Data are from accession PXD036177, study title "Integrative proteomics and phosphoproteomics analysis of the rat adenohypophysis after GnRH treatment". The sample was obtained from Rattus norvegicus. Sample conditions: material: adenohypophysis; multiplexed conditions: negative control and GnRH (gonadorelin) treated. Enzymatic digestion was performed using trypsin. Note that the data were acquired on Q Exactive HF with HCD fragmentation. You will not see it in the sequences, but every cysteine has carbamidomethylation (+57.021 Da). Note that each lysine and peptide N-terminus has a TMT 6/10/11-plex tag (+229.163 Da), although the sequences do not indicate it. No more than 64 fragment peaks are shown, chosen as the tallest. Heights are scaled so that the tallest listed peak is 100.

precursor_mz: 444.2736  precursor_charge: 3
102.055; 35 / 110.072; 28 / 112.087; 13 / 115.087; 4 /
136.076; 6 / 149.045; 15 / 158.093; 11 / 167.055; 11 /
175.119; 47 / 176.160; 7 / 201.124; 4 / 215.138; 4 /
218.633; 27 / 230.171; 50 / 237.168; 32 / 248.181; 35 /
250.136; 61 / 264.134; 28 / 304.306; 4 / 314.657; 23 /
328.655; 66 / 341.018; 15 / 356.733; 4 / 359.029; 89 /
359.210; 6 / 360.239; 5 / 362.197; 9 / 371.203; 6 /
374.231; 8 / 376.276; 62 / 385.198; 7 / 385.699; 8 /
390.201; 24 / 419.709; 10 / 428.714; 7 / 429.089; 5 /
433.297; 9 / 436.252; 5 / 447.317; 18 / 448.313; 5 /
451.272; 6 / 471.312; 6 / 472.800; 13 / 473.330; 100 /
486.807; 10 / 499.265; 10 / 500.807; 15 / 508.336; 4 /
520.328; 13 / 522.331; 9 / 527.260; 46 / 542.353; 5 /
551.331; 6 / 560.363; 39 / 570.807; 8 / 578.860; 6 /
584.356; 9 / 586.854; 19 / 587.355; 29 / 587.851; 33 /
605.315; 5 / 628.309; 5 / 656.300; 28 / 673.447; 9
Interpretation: CKPGVVGR (0.90)
PTMs: only the fixed ones; Calculated mass: 1329.7957 Da; Precursor error: +2.5 ppm; Neutral mass: 1329.799 Da
Ions assigned: 112.087 immonium R-NH3, 158.093 y(1)-NH3, 175.119 y(1), 230.171 cleaved tag, 374.231 b(2)++, 390.201 b(1), 451.272 b(4)++, 471.312 y(7)++, 500.807 b(5)++, 578.860 b(7)++, 584.356 y(6)